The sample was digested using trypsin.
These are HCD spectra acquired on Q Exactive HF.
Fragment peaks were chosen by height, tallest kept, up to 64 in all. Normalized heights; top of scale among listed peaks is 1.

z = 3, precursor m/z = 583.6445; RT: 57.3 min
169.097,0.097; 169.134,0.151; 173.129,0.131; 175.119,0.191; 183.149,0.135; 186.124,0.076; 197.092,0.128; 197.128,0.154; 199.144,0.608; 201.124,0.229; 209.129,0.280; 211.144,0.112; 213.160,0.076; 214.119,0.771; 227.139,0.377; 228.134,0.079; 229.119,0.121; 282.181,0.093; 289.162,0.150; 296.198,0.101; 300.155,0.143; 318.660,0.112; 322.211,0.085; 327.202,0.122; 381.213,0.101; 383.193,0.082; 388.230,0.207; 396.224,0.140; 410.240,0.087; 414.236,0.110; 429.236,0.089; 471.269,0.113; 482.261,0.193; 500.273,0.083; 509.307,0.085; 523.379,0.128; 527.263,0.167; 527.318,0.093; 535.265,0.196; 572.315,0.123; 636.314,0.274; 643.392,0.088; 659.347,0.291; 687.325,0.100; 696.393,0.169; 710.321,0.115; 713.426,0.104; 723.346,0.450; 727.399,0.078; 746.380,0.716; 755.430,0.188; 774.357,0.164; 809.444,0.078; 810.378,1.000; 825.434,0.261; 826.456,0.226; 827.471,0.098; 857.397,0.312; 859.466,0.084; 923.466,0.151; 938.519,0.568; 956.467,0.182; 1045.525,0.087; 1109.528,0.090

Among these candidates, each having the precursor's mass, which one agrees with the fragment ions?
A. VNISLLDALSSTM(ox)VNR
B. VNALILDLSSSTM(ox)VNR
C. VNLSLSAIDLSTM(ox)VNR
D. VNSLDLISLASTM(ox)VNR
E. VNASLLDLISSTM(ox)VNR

Best fit: A

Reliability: almost certain
Matched peaks: 173.129: internal IS-CO; 175.119: y1; 186.124: a2; 197.092: b2-NH3; 201.124: internal IS; 214.119: b2; 228.134: internal NI; 229.119: internal LD; 289.162: y2; 300.155: internal LDA; 318.660: y5(2+); 327.202: b3; 388.230: y3; 396.224: b4-H2O; 414.236: b4; 429.236: internal SLLD; 471.269: y4-CH4SO; 509.307: b5-H2O; 527.318: b5; 535.265: y4; 572.315: y5-CH4SO; 636.314: y5; 659.347: y12-H2O(2+); 723.346: y6; 746.380: y7-CH4SO; 755.430: b7; 809.444: b8-NH3; 810.378: y7; 825.434: y15(2+); 859.466: y8-CH4SO; 923.466: y8; 1045.525: y10-CH4SO; 1109.528: y10